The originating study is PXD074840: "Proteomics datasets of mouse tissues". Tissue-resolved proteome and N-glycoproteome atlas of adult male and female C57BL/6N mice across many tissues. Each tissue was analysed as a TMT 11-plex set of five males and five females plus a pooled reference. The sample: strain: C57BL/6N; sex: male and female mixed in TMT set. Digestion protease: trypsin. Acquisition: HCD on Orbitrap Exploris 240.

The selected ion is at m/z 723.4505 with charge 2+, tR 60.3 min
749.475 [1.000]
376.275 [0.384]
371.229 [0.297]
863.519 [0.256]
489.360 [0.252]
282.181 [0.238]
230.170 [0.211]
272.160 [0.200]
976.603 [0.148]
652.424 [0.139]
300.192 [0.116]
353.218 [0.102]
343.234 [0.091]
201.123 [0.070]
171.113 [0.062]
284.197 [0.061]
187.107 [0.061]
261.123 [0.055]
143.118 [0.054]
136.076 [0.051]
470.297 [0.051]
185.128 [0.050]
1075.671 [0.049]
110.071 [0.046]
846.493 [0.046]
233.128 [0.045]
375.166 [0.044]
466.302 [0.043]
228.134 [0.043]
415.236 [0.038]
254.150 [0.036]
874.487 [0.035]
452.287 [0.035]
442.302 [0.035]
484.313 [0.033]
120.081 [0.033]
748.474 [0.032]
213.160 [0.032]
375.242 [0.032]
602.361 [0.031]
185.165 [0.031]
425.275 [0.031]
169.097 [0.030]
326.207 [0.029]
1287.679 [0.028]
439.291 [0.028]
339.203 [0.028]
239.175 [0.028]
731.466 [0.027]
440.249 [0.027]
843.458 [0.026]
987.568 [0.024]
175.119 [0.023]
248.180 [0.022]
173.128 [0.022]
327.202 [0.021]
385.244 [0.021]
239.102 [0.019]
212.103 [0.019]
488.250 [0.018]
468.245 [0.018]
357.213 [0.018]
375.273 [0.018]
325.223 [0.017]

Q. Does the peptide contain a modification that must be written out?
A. Yes, the peptide is modified: a TMT 6/10/11-plex tag on K11.

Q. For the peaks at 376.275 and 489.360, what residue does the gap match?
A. The peaks are 113.085 apart, matching leucine or isoleucine (L/I) with residue mass 113.084.

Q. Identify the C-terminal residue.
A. Lysine, K.

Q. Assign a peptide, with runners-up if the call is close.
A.
#1 VSLAVLNPYIK[TMT6plex]	99%

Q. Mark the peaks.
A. 376.28 y1, 489.36 y2, 652.42 y3, 749.48 y4, 863.52 y5, 976.60 y6, 1075.67 y7, 187.11 b2, 300.19 b3, 371.23 b4, 470.30 b5, 731.47 y4-H2O, 846.49 y5-NH3, 169.10 b2-H2O, 282.18 b3-H2O, 353.22 b4-H2O, 452.29 b5-H2O, 343.23 a4, 442.30 a5, 143.12 internal AV-CO, 171.11 internal AV, 173.13 internal SL-CO, 185.13 internal LA, 185.17 internal VL-CO, 201.12 internal SL, 212.10 internal NP, 213.16 internal VL, 228.13 internal LN, 233.13 internal PY-CO, 254.15 internal SLA-H2O, 261.12 internal PY, 272.16 internal SLA, 284.20 internal LAV, 327.20 internal VLN, 375.17 internal NPY, 488.25 internal LNPY, 136.08 imm Y, 230.17 tag ion

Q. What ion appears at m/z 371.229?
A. m/z 371.229 represents b4, namely the first 4 residues (VSLA), charge 1+.

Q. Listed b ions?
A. b2, b3, b4 and b5.

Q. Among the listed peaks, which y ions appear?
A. y1, y2, y3, y4, y5, y6 and y7.